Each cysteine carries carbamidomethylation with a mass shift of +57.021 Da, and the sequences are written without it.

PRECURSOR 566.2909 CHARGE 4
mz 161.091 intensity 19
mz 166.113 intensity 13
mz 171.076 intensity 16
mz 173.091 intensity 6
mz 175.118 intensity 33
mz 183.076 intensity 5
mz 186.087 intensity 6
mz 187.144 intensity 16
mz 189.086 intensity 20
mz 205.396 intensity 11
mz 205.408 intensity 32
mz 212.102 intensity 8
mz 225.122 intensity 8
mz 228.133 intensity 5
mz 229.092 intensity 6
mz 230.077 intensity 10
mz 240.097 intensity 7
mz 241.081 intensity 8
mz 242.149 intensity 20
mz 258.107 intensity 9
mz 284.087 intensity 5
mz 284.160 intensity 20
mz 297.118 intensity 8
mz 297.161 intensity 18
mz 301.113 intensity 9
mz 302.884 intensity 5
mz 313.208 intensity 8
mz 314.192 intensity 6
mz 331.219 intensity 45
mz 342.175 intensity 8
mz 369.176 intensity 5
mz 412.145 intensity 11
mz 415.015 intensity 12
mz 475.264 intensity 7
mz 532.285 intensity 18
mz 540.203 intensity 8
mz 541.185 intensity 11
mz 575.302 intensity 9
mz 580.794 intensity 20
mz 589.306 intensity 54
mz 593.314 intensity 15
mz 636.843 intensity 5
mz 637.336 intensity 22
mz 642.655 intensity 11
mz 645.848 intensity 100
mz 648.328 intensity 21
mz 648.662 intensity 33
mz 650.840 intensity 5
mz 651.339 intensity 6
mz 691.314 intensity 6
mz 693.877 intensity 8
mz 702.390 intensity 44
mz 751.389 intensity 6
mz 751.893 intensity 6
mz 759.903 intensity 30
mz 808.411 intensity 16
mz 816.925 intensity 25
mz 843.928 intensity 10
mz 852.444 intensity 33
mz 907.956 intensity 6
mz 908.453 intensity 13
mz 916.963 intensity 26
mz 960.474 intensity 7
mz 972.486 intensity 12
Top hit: STLQEANDILNNLKDFDRR
Confidence in the match: 99%
Modified residues: none; Elemental formula: C95H156N30O34; Calculated mass: 2261.1400 Da; Error: -2.4 ppm; Share of listed intensity explained: 76%; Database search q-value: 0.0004; Protein's organism: Mus musculus; Precursor neutral mass: 2261.134 Da; Order not shown by the fragments: S1-T2, L3-Q4, L13-D15, F16-D17
Fragment ions: 645.848 (y10++), 589.306 (y9++), 331.219 (y2), 702.390 (y11++), 175.118 (y1), 852.444 (y14++), 759.903 (y12++), 916.963 (y15++), 816.925 (y13++), 637.336 (y10-NH3++), 284.160 (b3-H2O), 189.086 (b2), 242.149 (int(LQ)), 580.794 (y9-NH3++), 161.091 (a2), 532.285 (y8++), 297.161 (y4++), 171.076 (b2-H2O), 808.411 (y13-NH3++), 593.314 (y4), 166.113 (y2++), 908.453 (y15-NH3++), 972.486 (y16-NH3++), 843.928 (y14-NH3++), 230.077 (int(ND)), 258.107 (int(QE)), 575.302 (y4-H2O), 301.113 (int(AND)), 342.175 (int(LNN)), 693.877 (y11-NH3++), 313.208 (y2-H2O), 475.264 (y7++), 240.097 (int(QE-H2O)), 751.893 (y12-NH3++ M+1), 907.956 (y15-H2O++), 186.087 (int(AN)), 751.389 (y12-NH3++), 314.192 (y2-NH3), 229.092 (int(NN)), 691.314 (y5-NH3), 636.843 (y10-H2O++), 228.133 (int(LN))

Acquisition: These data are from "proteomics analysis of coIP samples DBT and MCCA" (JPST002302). The origin of the sample is Mus musculus. The sample: treatment: anti-MCCA antibody pull-down. Cleavage enzyme: trypsin. MS instrument: Q Exactive | fragmentation: HCD.